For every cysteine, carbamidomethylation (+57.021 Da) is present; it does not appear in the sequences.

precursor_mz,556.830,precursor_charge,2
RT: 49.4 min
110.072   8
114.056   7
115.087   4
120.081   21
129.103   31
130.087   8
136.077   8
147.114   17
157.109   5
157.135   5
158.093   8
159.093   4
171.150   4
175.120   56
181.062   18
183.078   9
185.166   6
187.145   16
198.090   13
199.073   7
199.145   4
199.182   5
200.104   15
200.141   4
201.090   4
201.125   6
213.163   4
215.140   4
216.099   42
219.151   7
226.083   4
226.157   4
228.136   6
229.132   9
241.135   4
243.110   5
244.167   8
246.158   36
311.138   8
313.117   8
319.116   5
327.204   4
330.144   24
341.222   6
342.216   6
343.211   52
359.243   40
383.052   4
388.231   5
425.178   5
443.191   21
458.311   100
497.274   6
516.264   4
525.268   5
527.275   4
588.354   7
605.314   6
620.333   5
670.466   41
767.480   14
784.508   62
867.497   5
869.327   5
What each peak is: 114.056 -> b1 | 157.109 -> y1-H2O | 158.093 -> y1-NH3 | 171.150 -> VV-CO internal | 175.120 -> y1 | 183.078 -> b2-H2O | 185.166 -> LV-CO internal | 198.090 -> SQ-H2O internal | 199.145 -> VV internal | 200.141 -> NL-CO internal | 201.090 -> b2 | 213.163 -> LV internal | 216.099 -> SQ internal | 228.136 -> NL internal | 229.132 -> y2-NH3 | 243.110 -> QN internal | 246.158 -> y2 | 311.138 -> b3-H2O | 327.204 -> NLV internal | 330.144 -> SQN internal | 342.216 -> y3-NH3 | 359.243 -> y3 | 425.178 -> b4-H2O | 443.191 -> b4 | 458.311 -> y4 | 670.466 -> y6 | 767.480 -> y7-NH3 | 784.508 -> y7 | 867.497 -> b8
Candidate: [Acetyl]-ASQNLVVLAR
Assignment confidence: 99%
PTMs: acetylation on the N-terminus | Chemical formula: C48H85N15O15 | Protein: Protein unc-45 homolog A (UNC45A, Q9H3U1) | Position in protein: 174-183 | Taxon: Homo sapiens | Precursor neutral mass: 1111.645 Da | Residues the ladder does not order: L5-V6

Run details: Sample: Homo sapiens. Enzymatic digestion was performed using trypsin. Ions fragmented via HCD.